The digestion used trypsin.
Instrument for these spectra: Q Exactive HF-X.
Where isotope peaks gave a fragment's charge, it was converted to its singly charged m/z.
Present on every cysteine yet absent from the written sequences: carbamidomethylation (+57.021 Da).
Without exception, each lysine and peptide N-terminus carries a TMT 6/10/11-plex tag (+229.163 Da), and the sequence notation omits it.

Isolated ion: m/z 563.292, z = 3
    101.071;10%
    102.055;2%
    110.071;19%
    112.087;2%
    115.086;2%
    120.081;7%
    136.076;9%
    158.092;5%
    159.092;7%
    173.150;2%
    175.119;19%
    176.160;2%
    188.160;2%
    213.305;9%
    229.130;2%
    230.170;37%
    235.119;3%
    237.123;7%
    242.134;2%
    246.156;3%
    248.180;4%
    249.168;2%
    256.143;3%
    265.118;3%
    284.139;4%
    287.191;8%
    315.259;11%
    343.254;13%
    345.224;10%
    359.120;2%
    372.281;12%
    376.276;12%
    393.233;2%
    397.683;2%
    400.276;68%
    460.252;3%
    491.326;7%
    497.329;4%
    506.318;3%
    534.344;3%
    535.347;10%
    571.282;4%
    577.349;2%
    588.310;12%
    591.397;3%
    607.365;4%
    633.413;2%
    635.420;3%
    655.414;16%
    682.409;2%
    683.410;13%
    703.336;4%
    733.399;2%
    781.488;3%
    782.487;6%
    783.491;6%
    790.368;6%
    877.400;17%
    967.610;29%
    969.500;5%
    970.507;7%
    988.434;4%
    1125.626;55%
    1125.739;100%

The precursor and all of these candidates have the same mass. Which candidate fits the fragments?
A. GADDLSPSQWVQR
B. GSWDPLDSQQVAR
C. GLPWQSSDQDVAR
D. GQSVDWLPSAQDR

C; GLPWQSSDQDVAR. Matching b and y ions: 2 for A, 4 for B, 12 for C and 2 for D.

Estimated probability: 0.99
Annotated peaks: Q immonium = 101.071; R-NH3 immonium = 112.087; y1-NH3 = 158.092; W immonium = 159.092; y1 = 175.119; y2-NH3 = 229.130; whole tag = 230.170; y2 = 246.156; b1 = 287.191; y3 = 345.224; internal DQD = 359.120; a2 = 372.281; b2 = 400.276; y4 = 460.252; b3 = 497.329; y5-NH3 = 571.282; y5 = 588.310; a4 = 655.414; b4 = 683.410; y6 = 703.336; y7 = 790.368; y8 = 877.400; y9-NH3 = 988.434